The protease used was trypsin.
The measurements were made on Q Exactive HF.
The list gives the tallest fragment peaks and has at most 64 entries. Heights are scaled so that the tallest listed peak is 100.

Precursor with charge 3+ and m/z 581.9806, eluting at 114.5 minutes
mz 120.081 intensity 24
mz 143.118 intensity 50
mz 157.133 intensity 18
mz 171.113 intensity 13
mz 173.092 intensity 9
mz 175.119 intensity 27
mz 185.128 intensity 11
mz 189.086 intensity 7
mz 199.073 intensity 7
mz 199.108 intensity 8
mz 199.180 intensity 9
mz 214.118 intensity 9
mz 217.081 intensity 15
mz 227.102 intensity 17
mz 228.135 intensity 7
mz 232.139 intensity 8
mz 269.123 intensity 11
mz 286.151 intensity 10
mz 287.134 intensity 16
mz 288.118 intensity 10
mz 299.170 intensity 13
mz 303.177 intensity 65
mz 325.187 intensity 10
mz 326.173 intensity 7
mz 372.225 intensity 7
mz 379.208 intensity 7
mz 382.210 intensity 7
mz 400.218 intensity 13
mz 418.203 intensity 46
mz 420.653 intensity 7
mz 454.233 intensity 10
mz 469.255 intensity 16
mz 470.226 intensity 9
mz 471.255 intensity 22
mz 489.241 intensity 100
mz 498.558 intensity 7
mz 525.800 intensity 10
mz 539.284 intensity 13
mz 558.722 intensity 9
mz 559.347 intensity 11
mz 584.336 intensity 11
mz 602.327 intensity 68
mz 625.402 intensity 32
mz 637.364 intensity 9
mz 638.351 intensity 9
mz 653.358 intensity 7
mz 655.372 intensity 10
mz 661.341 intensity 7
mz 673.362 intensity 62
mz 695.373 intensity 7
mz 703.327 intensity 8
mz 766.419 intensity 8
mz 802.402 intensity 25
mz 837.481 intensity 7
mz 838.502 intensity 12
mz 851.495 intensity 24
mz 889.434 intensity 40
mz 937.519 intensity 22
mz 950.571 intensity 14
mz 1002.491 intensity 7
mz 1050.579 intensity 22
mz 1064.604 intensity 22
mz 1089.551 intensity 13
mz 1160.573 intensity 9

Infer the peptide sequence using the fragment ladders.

A neutral mass of 1742.920 Da follows from the precursor at m/z 581.9806 with charge 3+.

y-ion ladder, read starting at the C-terminus, from H2O plus a proton (19.018):
y1 175.119: +156.101 = R
y2 232.139: +57.020 = G
y3 303.177: +71.038 = A
y4 418.203: +115.026 = D
y5 489.241: +71.038 = A
y6 602.327: +113.086 = L/I
y7 673.362: +71.035 = A
y8 802.402: +129.040 = E
y9 889.434: +87.032 = S
y11 1089.551: +200.117 = perhaps L/I + S, or T + V (order unknown)
y12 1160.573: +71.022 = A
Delta mass, final y ion to intact peptide (MH+): 583.35 = a gap, left open

Starting from a proton (1.007), the b series reads from the N-terminus:
b2 173.092: +172.085 = perhaps A + T (order unknown)
b3 287.134: +114.042 = N
b4 400.218: +113.084 = L/I
b5 471.255: +71.037 = A
b6 584.336: +113.081 = L/I
b7 655.372: +71.036 = A

That gives <172.085>NLALA<200.117>SEALADAGR; these steps do not settle the rest. Leu and Ile weigh the same, so both are written L.

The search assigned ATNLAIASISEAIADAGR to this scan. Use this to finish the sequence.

AT accounts for the 172.085 gap (calc. 172.085).
SI accounts for the 200.117 gap (calc. 200.116).
Calculated mass 1742.916 Da; observed 1742.920 Da.

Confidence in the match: 99%
Peak identities: 157.133: int. LA-CO; 173.092: b2; 175.119: y1; 185.128: int. LA; 189.086: int. SE-CO; 217.081: int. SE; 228.135: int. NL; 232.139: y2; 269.123: b3-H2O; 286.151: y3-NH3; 287.134: b3; 288.118: int. SEA; 299.170: int. NLA; 303.177: y3; 372.225: a4; 382.210: b4-H2O; 400.218: b4; 418.203: y4; 454.233: b5-NH3; 471.255: b5; 489.241: y5; 584.336: b6; 602.327: y6; 637.364: b7-H2O; 638.351: b7-NH3; 655.372: b7; 673.362: y7; 802.402: y8; 837.481: b9-H2O; 889.434: y9; 1089.551: y11; 1160.573: y12